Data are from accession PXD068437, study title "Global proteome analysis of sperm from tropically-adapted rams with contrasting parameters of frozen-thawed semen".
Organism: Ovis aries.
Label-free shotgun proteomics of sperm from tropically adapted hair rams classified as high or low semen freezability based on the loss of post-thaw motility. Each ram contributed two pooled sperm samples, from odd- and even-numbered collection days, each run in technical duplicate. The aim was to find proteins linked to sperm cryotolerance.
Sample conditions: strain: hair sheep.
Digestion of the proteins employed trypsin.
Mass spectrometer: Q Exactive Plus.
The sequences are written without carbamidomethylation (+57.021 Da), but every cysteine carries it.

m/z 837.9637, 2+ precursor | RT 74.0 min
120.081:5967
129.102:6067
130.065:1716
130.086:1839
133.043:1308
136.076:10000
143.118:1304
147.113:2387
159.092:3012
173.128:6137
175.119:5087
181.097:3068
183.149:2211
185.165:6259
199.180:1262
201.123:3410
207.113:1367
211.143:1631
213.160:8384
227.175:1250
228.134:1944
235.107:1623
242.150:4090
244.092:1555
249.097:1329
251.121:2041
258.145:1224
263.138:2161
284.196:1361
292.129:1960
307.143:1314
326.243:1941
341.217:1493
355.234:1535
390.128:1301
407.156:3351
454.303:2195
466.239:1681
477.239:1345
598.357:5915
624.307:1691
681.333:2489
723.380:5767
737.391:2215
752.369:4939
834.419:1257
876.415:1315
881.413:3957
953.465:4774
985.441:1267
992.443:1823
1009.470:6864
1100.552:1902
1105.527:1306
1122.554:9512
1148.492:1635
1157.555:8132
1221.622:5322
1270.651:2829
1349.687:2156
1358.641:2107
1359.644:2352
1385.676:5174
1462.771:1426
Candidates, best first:
  VLLQVLQEASQQYR, 99%
Mods: none; Chemical formula: C74H123N21O23; Theoretical neutral mass: 1673.9101 Da; Explained intensity: 47%; Backbone bonds with an ion: 10 of 13; Precursor neutral mass: 1673.913 Da; Order taken from the database: V1-L2, S10-Q11, Q12-Y13
Fragment annotation: Imm-Y at 136.076, y1 at 175.119, a2 at 185.165, internal LL-28 at 199.180, b2 at 213.160, internal LL at 227.175, internal QV at 228.134, internal LQ at 242.150, b3 at 326.243, internal LQV at 341.217, internal LLQ at 355.234, b4 at 454.303, y3 at 466.239, y5 at 681.333, y12-17^2 at 723.380, y6 at 752.369, y7 at 881.413, y8-17 at 992.443, y8 at 1009.470, y9-17 at 1105.527, y9 at 1122.554, y10 at 1221.622, y11 at 1349.687, y12 at 1462.771
Probable second peptide in the scan: YQDLGFSEIFTNSR [z=2] - b2 at 292.129, b3 at 407.156, y4 at 477.239, y5 at 624.307, y6 at 737.391, y8 at 953.465, y10 at 1157.555, y11 at 1270.651, y12 at 1385.676